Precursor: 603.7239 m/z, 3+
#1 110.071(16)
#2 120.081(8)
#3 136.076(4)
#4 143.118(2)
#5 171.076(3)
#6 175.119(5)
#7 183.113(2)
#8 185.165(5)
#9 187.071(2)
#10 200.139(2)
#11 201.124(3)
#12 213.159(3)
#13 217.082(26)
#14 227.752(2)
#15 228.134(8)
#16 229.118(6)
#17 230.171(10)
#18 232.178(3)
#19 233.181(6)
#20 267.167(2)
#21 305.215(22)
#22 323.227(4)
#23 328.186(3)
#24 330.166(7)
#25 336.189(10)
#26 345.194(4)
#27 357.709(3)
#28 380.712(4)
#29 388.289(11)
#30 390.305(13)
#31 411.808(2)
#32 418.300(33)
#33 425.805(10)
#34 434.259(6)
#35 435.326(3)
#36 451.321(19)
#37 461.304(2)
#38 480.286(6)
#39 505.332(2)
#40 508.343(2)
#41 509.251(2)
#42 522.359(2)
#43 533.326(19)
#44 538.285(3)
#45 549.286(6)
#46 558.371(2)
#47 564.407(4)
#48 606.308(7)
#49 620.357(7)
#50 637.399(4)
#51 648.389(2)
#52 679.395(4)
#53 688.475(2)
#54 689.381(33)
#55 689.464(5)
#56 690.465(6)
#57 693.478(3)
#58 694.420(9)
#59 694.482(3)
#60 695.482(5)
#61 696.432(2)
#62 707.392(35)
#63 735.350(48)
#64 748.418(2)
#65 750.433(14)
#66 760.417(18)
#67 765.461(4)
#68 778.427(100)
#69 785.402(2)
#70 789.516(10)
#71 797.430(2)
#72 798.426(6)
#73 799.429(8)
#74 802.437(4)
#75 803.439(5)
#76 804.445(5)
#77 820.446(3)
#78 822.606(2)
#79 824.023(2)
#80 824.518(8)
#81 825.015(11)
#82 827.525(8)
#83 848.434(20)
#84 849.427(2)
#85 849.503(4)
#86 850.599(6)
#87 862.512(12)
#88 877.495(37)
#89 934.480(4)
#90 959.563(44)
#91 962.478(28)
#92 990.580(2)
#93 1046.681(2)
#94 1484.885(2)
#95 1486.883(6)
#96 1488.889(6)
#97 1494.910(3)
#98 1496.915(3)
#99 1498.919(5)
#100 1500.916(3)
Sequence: (+304.21)-LK(+304.21)PPAGWK(+304.21)
Chance of being right: 0.99
Elemental formula: C68[13C]21H144N14[15N]6O18; Calculated monoisotopic mass: 1808.1494 Da; Precursor error: +0.3 ppm; Explained intensity: 21%; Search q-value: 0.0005; Taxon: Homo sapiens; Residues whose order the peaks leave open: none
What each peak is: 305.215: tag ion | 390.305: a1 | 418.300: b1 | 425.805: b2 2+ | 451.321: y1 | 480.286: y6 2+ | 558.371: b5 2+ | 637.399: y2 | 694.420: y3 | 696.432: y7 2+ | 765.461: y4 | 822.606: a2 | 850.599: b2 | 862.512: y5 | 959.563: y6

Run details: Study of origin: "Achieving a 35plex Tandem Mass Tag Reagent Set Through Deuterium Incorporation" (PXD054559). Organism of origin: Homo sapiens. Sample details: material: cells. Protein cleavage by trypsin. Precursor fragmentation: HCD.